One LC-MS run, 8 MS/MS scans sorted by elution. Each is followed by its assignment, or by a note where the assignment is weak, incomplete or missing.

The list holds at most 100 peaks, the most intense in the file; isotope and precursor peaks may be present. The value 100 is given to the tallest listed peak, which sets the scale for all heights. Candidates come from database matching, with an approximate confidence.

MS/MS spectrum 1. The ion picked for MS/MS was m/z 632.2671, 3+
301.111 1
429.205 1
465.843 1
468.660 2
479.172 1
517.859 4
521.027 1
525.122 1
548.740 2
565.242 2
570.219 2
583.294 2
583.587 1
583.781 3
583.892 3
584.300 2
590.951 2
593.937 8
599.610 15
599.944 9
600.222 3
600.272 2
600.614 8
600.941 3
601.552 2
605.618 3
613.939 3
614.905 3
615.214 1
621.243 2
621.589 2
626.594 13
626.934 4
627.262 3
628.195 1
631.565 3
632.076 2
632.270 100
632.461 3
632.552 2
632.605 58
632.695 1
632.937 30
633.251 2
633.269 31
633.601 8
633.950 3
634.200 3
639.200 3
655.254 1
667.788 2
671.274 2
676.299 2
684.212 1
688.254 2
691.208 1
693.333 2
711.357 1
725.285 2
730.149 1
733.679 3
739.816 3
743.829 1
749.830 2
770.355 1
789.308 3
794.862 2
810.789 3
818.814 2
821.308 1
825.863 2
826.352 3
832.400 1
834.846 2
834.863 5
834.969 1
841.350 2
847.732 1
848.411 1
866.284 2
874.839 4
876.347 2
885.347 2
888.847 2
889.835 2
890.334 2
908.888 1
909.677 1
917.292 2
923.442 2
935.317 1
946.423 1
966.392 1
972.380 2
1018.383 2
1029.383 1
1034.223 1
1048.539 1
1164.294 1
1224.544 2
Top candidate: KNS[Phospho]GC[Carbamidomethyl]GYSIHQHQGNK
Assignment confidence: 85%
Other contenders: KNSGC[Carbamidomethyl]GY[Phospho]SIHQHQGNK - 10%
Positional isomers that this scan does not fully resolve.
Monoisotopic mass: 1893.7941 Da; Protein: Arf-GAP with SH3 domain, ANK repeat and PH domain-containing protein 3 (ASAP3, Q8TDY4); Location: 284-299
Peak annotations (top candidate):
- 429.205: y4-NH3
- 583.294: y5
- 599.610: p-H3PO4+++
- 599.944: p-H3PO4+++ 13C
- 626.594: p-NH3+++
- 626.934: p-NH3+++ 13C
- 632.270: p+++
- 632.605: p+++ 13C
- 632.937: p+++ 13C2
- 633.269: p+++ 13C3
- 676.299: b12-H3PO4++
- 684.212: b6
- 711.357: y6
- 725.285: b12++
- 789.308: b13++
- 825.863: b15-H3PO4++
- 834.863: y15-H3PO4++
- 848.411: y7
- 874.839: b15++
- 917.292: b8-NH3
- 1029.383: b9-H2O
- 1048.539: y9

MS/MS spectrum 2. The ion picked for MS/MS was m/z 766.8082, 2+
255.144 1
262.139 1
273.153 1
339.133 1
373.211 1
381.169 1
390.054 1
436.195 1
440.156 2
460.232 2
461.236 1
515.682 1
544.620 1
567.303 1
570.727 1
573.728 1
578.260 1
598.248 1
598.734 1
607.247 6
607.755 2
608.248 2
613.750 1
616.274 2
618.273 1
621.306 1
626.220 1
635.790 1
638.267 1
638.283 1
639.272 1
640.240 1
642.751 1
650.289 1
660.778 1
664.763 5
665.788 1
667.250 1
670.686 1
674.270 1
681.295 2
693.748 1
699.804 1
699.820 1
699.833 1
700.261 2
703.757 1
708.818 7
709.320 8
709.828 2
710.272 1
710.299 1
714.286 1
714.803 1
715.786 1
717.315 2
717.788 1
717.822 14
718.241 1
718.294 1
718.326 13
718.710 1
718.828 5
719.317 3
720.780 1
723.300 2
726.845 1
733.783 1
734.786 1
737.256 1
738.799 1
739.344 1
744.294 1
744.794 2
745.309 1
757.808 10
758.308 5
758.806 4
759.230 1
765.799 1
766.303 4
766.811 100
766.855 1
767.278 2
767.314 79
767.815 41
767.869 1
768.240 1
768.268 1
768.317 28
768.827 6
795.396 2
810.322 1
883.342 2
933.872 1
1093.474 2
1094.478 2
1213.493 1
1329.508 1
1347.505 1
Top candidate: GKSS[Phospho]PIC[Carbamidomethyl]STTGDDK
Assignment confidence: 90%
Other contenders: GKS[Phospho]SPIC[Carbamidomethyl]STTGDDK - 10%
Positional isomers that this scan does not fully resolve.
Monoisotopic mass: 1531.6226 Da; Protein: A-kinase anchor protein 13 (AKAP13, Q12802); Location: 647-660
Peak annotations (top candidate):
- 255.144: b3-H2O
- 262.139: y2
- 273.153: b3
- 440.156: b4
- 618.273: y6-H2O
- 650.289: b6
- 674.270: y12++
- 717.822: p-H3PO4++
- 718.326: p-H3PO4++ 13C
- 718.828: p-H3PO4++ 13C2
- 723.300: y7
- 757.808: p-H2O++
- 758.308: p-H2O++ 13C
- 758.806: p-H2O++ 13C2
- 766.811: p++
- 767.314: p++ 13C
- 767.815: p++ 13C2
- 810.322: b7
- 883.342: y8
- 1093.474: y10
- 1094.478: y10 13C
- 1329.508: y12-H2O
- 1347.505: y12

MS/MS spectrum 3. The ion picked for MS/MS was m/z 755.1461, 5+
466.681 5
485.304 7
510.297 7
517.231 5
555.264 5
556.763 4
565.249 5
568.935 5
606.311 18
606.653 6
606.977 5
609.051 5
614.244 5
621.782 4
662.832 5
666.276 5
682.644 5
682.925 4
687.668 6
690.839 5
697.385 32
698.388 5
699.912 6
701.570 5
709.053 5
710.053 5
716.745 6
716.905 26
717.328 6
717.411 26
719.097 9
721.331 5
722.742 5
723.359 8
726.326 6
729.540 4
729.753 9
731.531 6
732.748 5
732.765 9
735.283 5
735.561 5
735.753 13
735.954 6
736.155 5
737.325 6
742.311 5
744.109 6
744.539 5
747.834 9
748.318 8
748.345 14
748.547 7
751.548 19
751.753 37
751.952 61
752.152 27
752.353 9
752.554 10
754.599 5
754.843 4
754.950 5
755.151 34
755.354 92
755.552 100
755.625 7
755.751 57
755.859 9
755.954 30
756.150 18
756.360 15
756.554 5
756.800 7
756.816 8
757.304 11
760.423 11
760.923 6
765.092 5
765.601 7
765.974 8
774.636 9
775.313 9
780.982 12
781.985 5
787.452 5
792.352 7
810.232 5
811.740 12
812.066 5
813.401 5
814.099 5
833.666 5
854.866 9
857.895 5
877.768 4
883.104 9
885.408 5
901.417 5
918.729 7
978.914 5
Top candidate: ESEKS[Phospho]LENETLNKEEDC[Carbamidomethyl]HSPTSKPPKPDQPLK
Assignment confidence: 50%
Other contenders: ES[Phospho]EKSLENETLNKEEDC[Carbamidomethyl]HSPTSKPPKPDQPLK - 35%
Positional isomers that this scan does not fully resolve.
Protein: Eukaryotic translation initiation factor 4B (EIF4B, P23588); Location: 441-472
Peak annotations (top candidate):
- 485.304: y4
- 510.297: y9++
- 565.249: b10-H3PO4++
- 606.311: y16+++
- 614.244: b10++
- 621.782: b11-H3PO4++
- 687.668: y18+++
- 697.385: y6
- 698.388: y6 13C
- 716.905: y13++
- 717.411: y13++ 13C
- 735.561: p-H3PO4^5
- 751.548: p-H2O^5
- 751.753: p-NH3^5
- 751.952: p-NH3^5 13C
- 752.152: p-NH3^5 13C2
- 752.353: p-NH3^5 13C3
- 755.151: p^5
- 755.354: p^5 13C
- 755.552: p^5 13C2
- 755.751: p^5 13C3
- 760.423: y14++
- 760.923: y14++ 13C

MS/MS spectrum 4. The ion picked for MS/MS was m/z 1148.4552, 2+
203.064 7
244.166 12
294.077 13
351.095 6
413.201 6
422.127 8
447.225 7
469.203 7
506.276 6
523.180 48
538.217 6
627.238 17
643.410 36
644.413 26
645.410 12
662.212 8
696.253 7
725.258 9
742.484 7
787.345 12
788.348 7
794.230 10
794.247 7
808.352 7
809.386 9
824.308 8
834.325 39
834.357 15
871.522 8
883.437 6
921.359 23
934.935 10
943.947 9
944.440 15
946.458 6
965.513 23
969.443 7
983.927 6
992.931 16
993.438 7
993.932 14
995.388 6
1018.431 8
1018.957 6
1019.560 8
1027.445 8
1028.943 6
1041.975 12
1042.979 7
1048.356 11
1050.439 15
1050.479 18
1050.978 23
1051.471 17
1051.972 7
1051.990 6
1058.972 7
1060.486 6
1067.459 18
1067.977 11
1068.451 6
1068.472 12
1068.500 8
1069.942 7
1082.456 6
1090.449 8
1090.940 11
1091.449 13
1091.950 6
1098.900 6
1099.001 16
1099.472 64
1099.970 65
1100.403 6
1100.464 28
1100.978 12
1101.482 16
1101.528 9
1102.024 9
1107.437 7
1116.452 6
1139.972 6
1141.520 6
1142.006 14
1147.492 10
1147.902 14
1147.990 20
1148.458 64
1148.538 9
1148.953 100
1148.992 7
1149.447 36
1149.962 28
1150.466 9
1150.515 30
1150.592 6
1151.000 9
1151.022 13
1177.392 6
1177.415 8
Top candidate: S[Phospho]GSPSDNS[Phospho]GAEEM[Oxidation]EVSLAKPK
Assignment confidence: 60%
Other contenders: SGS[Phospho]PSDNS[Phospho]GAEEM[Oxidation]EVSLAKPK - 35%
Positional isomers that this scan does not fully resolve.
Protein: RAC-alpha serine/threonine-protein kinase (AKT1, P31749); Location: 122-142
Peak annotations (top candidate):
- 244.166: y2
- 627.238: b7-H3PO4
- 643.410: y6
- 644.413: y6 13C
- 742.484: y7
- 794.230: b8-H3PO4
- 834.357: y15-H2O++
- 871.522: y8
- 943.947: y18-H3PO4++
- 983.927: y18-H2O++
- 992.931: y18++
- 993.438: y18++ 13C
- 993.932: y18++ 13C2
- 1027.445: y19-H2O++
- 1099.472: p-H3PO4++
- 1099.970: p-H3PO4++ 13C
- 1100.464: p-H3PO4++ 13C2
- 1116.452: p-CH4SO++
- 1148.458: p++
- 1148.953: p++ 13C
- 1149.447: p++ 13C2

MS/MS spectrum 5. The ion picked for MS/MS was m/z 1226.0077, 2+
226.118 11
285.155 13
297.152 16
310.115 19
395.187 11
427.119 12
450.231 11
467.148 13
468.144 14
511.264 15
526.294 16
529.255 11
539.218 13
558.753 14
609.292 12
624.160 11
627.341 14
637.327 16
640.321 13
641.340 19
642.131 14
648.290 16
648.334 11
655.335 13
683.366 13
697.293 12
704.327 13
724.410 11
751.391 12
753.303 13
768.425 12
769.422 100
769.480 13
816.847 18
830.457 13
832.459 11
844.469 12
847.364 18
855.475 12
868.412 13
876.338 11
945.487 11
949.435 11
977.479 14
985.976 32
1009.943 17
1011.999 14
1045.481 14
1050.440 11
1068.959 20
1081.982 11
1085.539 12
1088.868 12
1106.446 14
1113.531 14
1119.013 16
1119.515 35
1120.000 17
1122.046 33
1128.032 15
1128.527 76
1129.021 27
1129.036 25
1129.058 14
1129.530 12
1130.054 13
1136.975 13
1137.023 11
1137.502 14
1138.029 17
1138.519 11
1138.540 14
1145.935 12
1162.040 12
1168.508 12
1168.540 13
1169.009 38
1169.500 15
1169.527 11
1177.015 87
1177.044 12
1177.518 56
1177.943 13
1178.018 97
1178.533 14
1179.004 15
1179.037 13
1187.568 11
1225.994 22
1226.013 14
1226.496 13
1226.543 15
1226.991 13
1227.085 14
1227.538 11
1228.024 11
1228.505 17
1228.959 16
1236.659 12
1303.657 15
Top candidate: KNSIT[Phospho]EIS[Phospho]DNEDDLLEYHR
Assignment confidence: 55%
Other contenders: KNS[Phospho]ITEIS[Phospho]DNEDDLLEYHR - 35%
Positional isomers that this scan does not fully resolve.
Protein: Pleckstrin homology-like domain family B member 1 (PHLDB1, Q86UU1); Location: 576-594
Peak annotations (top candidate):
- 226.118: b2-NH3
- 526.294: b5-H3PO4
- 655.335: b6-H3PO4
- 753.303: b6
- 768.425: b7-H3PO4
- 830.457: y6
- 945.487: y7
- 1050.440: b9-H3PO4
- 1177.015: p-H3PO4++
- 1177.518: p-H3PO4++ 13C
- 1178.018: p-H3PO4++ 13C2
- 1226.013: p++

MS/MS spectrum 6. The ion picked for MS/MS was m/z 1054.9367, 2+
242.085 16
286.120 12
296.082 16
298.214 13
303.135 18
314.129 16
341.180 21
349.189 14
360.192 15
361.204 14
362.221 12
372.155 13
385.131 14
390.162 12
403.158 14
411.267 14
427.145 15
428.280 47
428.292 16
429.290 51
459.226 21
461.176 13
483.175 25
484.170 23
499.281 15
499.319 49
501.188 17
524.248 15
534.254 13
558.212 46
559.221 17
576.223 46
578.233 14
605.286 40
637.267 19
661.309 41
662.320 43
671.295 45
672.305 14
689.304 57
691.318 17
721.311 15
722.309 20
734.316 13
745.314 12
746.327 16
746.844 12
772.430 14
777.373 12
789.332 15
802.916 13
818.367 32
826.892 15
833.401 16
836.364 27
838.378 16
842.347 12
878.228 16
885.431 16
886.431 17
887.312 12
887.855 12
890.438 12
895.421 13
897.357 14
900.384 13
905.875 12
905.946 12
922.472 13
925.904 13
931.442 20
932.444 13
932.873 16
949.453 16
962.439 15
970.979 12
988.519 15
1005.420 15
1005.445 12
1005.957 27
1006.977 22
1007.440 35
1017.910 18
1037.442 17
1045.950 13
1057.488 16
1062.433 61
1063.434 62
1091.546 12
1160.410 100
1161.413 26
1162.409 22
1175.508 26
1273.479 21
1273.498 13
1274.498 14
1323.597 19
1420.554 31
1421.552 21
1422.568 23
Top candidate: SSQSEGIFLGSES[Phospho]DEDSVR
Assignment confidence: 85%
Other contenders: SSQSEGIFLGSESDEDS[Phospho]VR - 10%
Positional isomers that this scan does not fully resolve.
Monoisotopic mass: 2107.8583 Da; Protein: Histone-lysine N-methyltransferase SETD2 (SETD2, Q9BYW2); Location: 311-329
Peak annotations (top candidate):
- 372.155: b4-H2O
- 390.162: b4
- 459.226: y4-NH3
- 501.188: b5-H2O
- 558.212: b6-H2O
- 576.223: b6
- 605.286: y5
- 661.309: a7
- 671.295: b7-H2O
- 689.304: b7
- 746.844: y14-H3PO4++
- 789.332: y7-H3PO4
- 818.367: b8-H2O
- 836.364: b8
- 887.312: y7
- 931.442: b9-H2O
- 932.444: b9-H2O 13C
- 949.453: b9
- 962.439: y18-H3PO4++
- 1005.420: y9-H3PO4
- 1005.957: p-H3PO4++
- 1062.433: y10-H3PO4
- 1063.434: y10-H3PO4 13C
- 1160.410: y10
- 1161.413: y10 13C
- 1162.409: y10 13C2
- 1175.508: y11-H3PO4
- 1273.498: y11
- 1274.498: y11 13C
- 1420.554: y12
- 1421.552: y12 13C

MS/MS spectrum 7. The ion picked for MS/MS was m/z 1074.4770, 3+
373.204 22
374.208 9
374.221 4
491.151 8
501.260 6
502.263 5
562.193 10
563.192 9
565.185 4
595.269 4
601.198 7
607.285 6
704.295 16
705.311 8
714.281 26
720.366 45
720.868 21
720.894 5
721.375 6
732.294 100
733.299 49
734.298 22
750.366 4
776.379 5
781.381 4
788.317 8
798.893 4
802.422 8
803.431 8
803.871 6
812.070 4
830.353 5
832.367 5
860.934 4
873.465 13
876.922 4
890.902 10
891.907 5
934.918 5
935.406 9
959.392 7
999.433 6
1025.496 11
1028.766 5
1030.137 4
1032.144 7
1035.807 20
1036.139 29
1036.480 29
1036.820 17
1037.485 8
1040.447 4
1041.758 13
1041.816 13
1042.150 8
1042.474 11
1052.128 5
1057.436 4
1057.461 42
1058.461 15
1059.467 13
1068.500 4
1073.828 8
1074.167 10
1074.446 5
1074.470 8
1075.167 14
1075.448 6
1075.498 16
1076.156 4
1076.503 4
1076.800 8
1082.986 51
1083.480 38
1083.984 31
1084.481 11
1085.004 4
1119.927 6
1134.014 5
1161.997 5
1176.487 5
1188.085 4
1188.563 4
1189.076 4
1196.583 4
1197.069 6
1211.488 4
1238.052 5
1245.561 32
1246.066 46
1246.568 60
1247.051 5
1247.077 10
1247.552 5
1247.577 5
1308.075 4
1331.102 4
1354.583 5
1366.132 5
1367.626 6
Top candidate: SC[Carbamidomethyl]DGAAGLPEVPAESSSS[Phospho]PPGSEVASLTQPEK
Assignment confidence: 70%
Other contenders: SC[Carbamidomethyl]DGAAGLPEVPAESSS[Phospho]SPPGSEVASLTQPEK - 10%
Positional isomers that this scan does not fully resolve.
Peak annotations (top candidate):
- 373.204: y3
- 374.208: y3 13C
- 491.151: b5
- 501.260: y4
- 562.193: b6
- 601.198: b7-H2O
- 704.295: a8
- 714.281: b8-H2O
- 720.366: y14++
- 720.868: y14++ 13C
- 721.375: y14++ 13C2
- 732.294: b8
- 733.299: b8 13C
- 734.298: b8 13C2
- 802.422: y7
- 803.431: y7 13C
- 803.871: y15++
- 873.465: y8
- 890.902: y17++
- 1041.816: p-H3PO4+++
- 1042.150: p-H3PO4+++ 13C
- 1057.461: b11
- 1058.461: b11 13C
- 1059.467: b11 13C2
- 1074.470: p+++
- 1082.986: y21++
- 1083.480: y21++ 13C
- 1083.984: y21++ 13C2
- 1084.481: y21++ 13C3
- 1196.583: y24-H3PO4++
- 1245.561: y24++
- 1246.066: y24++ 13C
- 1246.568: y24++ 13C2
- 1247.077: y24++ 13C3
- 1354.583: b14
- 1366.132: y27++

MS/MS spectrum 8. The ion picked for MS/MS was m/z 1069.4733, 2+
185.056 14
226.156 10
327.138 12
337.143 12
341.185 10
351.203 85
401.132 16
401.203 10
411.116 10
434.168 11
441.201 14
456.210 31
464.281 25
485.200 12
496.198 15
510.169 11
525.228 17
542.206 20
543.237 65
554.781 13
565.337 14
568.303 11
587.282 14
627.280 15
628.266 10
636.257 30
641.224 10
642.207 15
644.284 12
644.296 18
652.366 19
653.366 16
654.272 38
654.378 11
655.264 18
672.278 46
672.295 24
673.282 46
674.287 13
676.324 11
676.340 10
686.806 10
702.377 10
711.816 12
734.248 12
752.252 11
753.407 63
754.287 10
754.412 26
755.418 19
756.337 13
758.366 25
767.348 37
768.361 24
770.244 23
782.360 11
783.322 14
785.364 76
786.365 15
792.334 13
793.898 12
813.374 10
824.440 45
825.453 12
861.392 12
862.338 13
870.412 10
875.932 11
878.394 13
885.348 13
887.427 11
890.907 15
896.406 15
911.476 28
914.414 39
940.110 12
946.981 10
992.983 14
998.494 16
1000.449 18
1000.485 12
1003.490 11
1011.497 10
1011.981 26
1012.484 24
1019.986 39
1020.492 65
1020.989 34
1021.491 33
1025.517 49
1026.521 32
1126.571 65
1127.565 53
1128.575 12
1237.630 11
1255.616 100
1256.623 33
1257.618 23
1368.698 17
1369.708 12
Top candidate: GTLS[Phospho]DSEIETNSATSTIFGK
Assignment confidence: 75%
Other contenders: GT[Phospho]LSDSEIETNSATSTIFGK - 15%; GTLSDS[Phospho]EIETNSATSTIFGK - 5%
Positional isomers that this scan does not fully resolve.
Protein: MAP kinase-activating death domain protein (MADD, Q8WXG6); Location: 1236-1255
Peak annotations (top candidate):
- 341.185: b4-H3PO4
- 351.203: y3
- 456.210: b5-H3PO4
- 464.281: y4
- 543.237: b6-H3PO4
- 554.781: y11-H2O++
- 565.337: y5
- 641.224: b6
- 652.366: y6
- 653.366: y6 13C
- 672.278: b7-H3PO4
- 676.340: y13-NH3++
- 752.252: b7-H2O
- 753.407: y7
- 754.412: y7 13C
- 755.418: y7 13C2
- 770.244: b7
- 785.364: b8-H3PO4
- 786.365: b8-H3PO4 13C
- 824.440: y8
- 911.476: y9
- 914.414: b9-H3PO4
- 1020.492: p-H3PO4++
- 1020.989: p-H3PO4++ 13C
- 1021.491: p-H3PO4++ 13C2
- 1025.517: y10
- 1026.521: y10 13C
- 1126.571: y11
- 1127.565: y11 13C
- 1128.575: y11 13C2
- 1237.630: y12-H2O
- 1255.616: y12
- 1256.623: y12 13C
- 1257.618: y12 13C2
- 1368.698: y13
- 1369.708: y13 13C

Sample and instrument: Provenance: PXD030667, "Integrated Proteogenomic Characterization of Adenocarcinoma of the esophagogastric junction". Sample organism: Homo sapiens. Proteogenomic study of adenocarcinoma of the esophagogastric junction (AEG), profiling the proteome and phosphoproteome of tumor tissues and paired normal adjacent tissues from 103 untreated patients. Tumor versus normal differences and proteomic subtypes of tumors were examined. Digestion enzyme: trypsin. Spectra from autoflex.